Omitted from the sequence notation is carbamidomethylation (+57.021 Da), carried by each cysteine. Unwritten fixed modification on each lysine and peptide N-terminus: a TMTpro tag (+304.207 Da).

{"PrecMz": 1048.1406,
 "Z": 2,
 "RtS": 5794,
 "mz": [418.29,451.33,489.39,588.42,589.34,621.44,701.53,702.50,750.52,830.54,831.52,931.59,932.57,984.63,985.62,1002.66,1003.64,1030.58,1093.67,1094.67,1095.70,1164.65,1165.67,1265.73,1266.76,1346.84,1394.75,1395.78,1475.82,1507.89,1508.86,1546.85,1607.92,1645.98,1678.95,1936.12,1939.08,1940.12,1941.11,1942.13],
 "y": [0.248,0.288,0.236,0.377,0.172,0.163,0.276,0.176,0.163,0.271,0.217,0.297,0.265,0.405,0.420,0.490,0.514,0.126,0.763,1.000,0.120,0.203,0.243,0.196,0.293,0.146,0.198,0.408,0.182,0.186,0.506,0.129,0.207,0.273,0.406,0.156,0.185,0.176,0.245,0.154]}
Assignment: IAVIETAPFVEAVK [0.99]
Mods: only the fixed ones
Formula: C86[13C]14H165N17[15N]4O26
Precursor mass error: +3.9 ppm
Bond coverage: 10 of 13
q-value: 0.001
Protein's organism: Streptomyces formicae
Neutral mass: 2094.267 Da
Cleavage: one end was not made by the enzyme
Stretches of unproven order: P8-V10, A12-V13
Peak assignments:
m/z 418.29: b1
m/z 451.33: y1
m/z 489.39: b2
m/z 588.42: b3
m/z 589.34: b3 isotope
m/z 621.44: y3
m/z 701.53: b4
m/z 750.52: y4
m/z 830.54: b5
m/z 931.59: b6
m/z 984.63: b7-H2O
m/z 1002.66: b7
m/z 1093.67: y7
m/z 1164.65: y8
m/z 1265.73: y9
m/z 1394.75: y10
m/z 1507.89: y11

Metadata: Sample organism: Streptomyces formicae. Conditions of this sample: material: whole-cell biomass; medium: SFM agar; time: 5 days growth. Cleavage enzyme: trypsin. Recorded with CID fragmentation (instrument: Orbitrap Eclipse). Fragment tolerance: 0.5 m/z.